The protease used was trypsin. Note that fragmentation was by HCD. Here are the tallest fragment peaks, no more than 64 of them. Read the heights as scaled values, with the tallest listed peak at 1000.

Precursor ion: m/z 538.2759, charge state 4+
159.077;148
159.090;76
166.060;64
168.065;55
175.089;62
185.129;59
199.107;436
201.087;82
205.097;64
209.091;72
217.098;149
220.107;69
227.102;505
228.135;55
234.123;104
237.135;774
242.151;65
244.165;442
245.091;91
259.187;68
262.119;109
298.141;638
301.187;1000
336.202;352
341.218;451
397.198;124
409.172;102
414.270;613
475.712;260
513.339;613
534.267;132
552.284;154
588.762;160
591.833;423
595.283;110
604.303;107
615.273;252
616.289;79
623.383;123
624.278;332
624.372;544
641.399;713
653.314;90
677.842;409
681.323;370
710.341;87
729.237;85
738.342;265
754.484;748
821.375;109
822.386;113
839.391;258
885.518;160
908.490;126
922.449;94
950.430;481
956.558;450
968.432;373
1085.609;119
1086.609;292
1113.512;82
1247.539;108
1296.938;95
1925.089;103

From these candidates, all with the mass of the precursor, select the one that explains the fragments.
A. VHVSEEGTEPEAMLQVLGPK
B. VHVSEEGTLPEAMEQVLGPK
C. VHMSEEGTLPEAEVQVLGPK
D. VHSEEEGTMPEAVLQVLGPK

A, which is VHVSEEGTEPEAMLQVLGPK. b and y ions that find a matching peak: 17 for A, 11 for B, 6 for C and 7 for D.

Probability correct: 99%
Peak annotations: 244.17 [y2], 301.19 [y3], 414.27 [y4], 513.34 [y5], 641.40 [y6], 754.48 [y7], 885.52 [y8], 956.56 [y9], 1085.61 [y10], 591.83 [y11 2+], 237.14 [b2], 336.20 [b3], 552.28 [b5], 681.32 [b6], 738.34 [b7], 839.39 [b8], 968.43 [b9], 624.37 [y6-NH3], 534.27 [b5-H2O], 821.38 [b8-H2O], 950.43 [b9-H2O], 475.71 [b9-H2O 2+], 588.76 [b11-H2O 2+], 1247.54 [b12-H2O], 624.28 [b12-H2O 2+], 159.08 [int GT], 199.11 [int EP-CO], 201.09 [int EA], 209.09 [int EP-H2O], 227.10 [int EP], 228.14 [int QV], 242.15 [int LQ], 298.14 [int PEA], 341.22 [int LQV]